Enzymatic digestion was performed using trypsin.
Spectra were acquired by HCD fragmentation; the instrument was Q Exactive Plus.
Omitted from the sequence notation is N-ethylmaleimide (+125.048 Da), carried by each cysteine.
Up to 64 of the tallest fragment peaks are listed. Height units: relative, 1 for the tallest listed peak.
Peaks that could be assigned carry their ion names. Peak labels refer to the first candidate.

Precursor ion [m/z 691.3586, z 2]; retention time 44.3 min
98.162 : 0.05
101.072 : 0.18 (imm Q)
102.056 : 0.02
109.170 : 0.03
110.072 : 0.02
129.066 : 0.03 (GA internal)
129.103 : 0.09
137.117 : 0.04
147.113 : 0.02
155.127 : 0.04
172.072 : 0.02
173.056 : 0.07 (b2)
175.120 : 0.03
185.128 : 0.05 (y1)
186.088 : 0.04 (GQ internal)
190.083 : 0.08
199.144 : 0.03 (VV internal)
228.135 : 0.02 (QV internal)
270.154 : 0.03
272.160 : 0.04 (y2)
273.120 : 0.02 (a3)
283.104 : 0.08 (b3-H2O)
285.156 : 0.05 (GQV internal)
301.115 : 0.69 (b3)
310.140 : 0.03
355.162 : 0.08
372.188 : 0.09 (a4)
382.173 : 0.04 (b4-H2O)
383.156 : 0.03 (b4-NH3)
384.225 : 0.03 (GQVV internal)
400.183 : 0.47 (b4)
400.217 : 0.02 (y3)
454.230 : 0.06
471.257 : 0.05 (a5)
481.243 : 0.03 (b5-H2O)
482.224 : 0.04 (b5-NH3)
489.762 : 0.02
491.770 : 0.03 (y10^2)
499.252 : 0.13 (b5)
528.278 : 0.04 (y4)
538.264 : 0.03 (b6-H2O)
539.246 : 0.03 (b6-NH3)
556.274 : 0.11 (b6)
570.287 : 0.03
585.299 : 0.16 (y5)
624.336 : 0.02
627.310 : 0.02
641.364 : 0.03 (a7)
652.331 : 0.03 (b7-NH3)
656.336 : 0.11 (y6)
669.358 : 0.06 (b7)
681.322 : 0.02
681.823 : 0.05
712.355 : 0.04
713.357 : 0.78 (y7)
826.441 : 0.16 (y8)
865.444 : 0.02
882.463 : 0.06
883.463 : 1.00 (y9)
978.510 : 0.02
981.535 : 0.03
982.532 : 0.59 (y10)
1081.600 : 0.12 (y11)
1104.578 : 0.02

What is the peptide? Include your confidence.
DGQVVGIGAGQQSR[Label:13C(6)15N(4)]
Probability: 99%

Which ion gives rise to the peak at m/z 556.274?
It is b6 at m/z 556.274: the first 6 residues (DGQVVG), charge 1+.

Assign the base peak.
The peak at m/z 883.463 belongs to y9, i.e. the last 9 residues (GIGAGQQSR), charge 1+.

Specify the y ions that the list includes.
y1, y2, y3, y4, y5, y6, y7, y8, y9, y10 and y11.

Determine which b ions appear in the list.
b2, b3, b4, b5, b6 and b7.